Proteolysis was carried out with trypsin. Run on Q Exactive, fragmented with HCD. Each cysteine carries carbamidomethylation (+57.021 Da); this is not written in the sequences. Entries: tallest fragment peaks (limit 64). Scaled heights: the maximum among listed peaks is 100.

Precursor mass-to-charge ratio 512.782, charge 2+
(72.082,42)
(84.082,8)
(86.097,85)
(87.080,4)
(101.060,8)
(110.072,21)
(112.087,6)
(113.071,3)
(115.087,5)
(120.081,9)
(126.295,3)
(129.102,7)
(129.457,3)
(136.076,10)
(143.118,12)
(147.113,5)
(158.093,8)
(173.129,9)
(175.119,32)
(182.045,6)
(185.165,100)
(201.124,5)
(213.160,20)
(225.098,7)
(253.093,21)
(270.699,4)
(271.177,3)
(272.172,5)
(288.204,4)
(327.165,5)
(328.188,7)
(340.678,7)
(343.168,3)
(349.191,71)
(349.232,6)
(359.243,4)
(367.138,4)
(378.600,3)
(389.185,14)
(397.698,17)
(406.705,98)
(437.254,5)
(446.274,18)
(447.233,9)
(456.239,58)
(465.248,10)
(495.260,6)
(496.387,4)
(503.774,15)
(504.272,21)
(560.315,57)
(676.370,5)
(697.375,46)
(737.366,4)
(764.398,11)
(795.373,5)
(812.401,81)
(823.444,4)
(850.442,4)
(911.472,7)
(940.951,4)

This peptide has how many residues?
It has 9 residues.

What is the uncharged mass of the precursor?
The value is 1023.549 Da, the product of (m/z − 1.00728) and 2.

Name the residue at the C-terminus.
Arginine, symbol R.

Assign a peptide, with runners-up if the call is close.
LVDHNSALR
Estimated confidence: confident

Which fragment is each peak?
{"V immonium": 72.082, "L/I immonium": 86.097, "H immonium": 110.072, "R-NH3 immonium": 112.087, "y(1)-NH3": 158.093, "y(1)": 175.119, "a(2)": 185.165, "b(2)": 213.160, "int. DH-CO": 225.098, "int. DH": 253.093, "y(2)-NH3": 271.177, "y(2)": 288.204, "b(3)": 328.188, "y(6)-NH3++": 340.678, "y(6)++": 349.191, "y(3)": 359.243, "int. DHN": 367.138, "y(7)-H2O++": 397.698, "y(7)++": 406.705, "a(4)": 437.254, "y(4)": 446.274, "b(4)-H2O": 447.233, "y(8)++": 456.239, "b(4)": 465.248, "parent-H2O++": 503.774, "parent-NH3++": 504.272, "y(5)": 560.315, "y(6)": 697.375, "b(7)": 737.366, "y(7)-NH3": 795.373, "y(7)": 812.401, "b(8)": 850.442, "y(8)": 911.472}

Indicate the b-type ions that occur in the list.
b2, b3, b4, b7 and b8.

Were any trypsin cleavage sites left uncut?
No.

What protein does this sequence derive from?
Cell division control protein 73 (CDC73, Q06697), residues 174 to 182.

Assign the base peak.
The ion observed at m/z 185.165 is a(2). It represents the first 2 residues (LV), charge 1+, minus CO.